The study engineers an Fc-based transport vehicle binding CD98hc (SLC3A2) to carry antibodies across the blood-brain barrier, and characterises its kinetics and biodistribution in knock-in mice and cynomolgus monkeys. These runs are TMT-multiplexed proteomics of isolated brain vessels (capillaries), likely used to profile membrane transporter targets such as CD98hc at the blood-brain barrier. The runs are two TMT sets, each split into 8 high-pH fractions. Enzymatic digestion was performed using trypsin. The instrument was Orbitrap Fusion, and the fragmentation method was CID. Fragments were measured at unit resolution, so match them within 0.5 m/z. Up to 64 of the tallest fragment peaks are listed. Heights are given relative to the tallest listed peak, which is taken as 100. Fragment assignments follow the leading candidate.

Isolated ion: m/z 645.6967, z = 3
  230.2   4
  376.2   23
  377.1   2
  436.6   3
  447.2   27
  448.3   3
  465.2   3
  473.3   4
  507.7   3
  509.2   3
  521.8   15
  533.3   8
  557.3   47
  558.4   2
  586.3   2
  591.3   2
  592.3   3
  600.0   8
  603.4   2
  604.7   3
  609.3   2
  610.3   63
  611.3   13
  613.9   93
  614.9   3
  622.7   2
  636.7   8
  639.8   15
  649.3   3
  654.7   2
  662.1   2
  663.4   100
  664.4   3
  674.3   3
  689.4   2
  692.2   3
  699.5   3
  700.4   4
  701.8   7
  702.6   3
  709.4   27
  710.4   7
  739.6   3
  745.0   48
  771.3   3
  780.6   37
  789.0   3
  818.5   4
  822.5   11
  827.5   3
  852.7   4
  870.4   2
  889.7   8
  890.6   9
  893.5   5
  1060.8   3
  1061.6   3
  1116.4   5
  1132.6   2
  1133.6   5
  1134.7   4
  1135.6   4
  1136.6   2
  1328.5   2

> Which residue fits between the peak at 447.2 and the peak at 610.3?
Taking the difference yields 163.1, in agreement with tyrosine (Y), residue mass 163.1.

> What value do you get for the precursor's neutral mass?
1934.068 Da, where the mass equals 3 times (m/z − 1.00728).

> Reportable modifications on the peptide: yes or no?
Yes, a TMT 6/10/11-plex tag on the N-terminus and a TMT 6/10/11-plex tag on K14.

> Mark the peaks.
376.2 [y1+ +K(+229.16)] | 447.2 [y2+ +A] | 610.3 [y3+ +Y] | 709.4 [y4+ +V] | 822.5 [y5+ +L] | 893.5 [y6+ +A] | 701.8 [y11++] | 533.3 [b3+ +(+229.16)-MGD] | 771.3 [b5+ +TH] | 465.2 [b7++ +TG] | 521.8 [b8++ +L] | 557.3 [b9++ +A] | 613.9 [b10++ +L] | 663.4 [b11++ +V] | 745.0 [b12++ +Y] | 780.6 [b13++ +A] | 639.8 [p-H2O+++] | 377.1 [y1+ isotope] | 448.3 [y2+ isotope] | 611.3 [y3+ isotope] | 710.4 [y4+ isotope]

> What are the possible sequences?
(+229.16)-MGDTHTGLALVYAK(+229.16) - high, 99%